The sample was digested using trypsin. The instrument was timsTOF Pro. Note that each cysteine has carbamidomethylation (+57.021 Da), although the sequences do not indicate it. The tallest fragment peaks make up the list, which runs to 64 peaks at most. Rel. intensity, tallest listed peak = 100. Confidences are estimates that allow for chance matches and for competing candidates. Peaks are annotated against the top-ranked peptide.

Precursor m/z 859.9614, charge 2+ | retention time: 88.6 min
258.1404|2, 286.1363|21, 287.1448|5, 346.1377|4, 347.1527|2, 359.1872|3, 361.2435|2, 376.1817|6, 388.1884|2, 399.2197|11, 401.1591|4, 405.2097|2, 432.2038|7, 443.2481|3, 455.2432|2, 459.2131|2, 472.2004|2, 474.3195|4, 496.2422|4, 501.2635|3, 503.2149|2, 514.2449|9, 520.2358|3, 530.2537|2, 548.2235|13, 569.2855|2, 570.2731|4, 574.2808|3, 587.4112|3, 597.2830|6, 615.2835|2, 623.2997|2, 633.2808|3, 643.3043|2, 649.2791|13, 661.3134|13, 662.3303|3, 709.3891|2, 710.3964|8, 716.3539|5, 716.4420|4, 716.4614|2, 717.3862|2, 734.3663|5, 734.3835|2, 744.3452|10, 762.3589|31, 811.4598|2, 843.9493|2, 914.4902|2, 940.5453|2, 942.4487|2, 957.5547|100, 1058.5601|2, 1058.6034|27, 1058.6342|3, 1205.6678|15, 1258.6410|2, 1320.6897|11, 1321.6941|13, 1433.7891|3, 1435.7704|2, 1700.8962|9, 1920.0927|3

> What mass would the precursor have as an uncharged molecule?
By the relation M = (m/z − 1.00728) × 2, M is 1717.908 Da.

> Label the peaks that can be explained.
361.24 = y3; 474.32 = y4; 587.41 = y5; 716.46 = y6; 957.55 = y9; 1058.60 = y10; 1205.67 = y11; 1320.69 = y12; 1433.79 = y13; 717.39 = y13++; 286.14 = b3; 399.22 = b4; 514.24 = b5; 661.31 = b6; 762.36 = b7; 940.55 = y9-NH3; 496.24 = b5-H2O; 643.30 = b6-H2O; 744.35 = b7-H2O; 258.14 = a3; 734.37 = a7; 376.18 = int(IDF); 443.25 = int(SELL); 1321.69 = y12 iso1

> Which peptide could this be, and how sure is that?
  DGIIDFTPGSELLITK: very high, 99%

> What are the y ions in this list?
y3, y4, y5, y6, y9, y10, y11, y12 and y13.

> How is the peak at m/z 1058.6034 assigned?
For m/z 1058.6034, the assignment is y10: the last 10 residues (TPGSELLITK), charge 1+.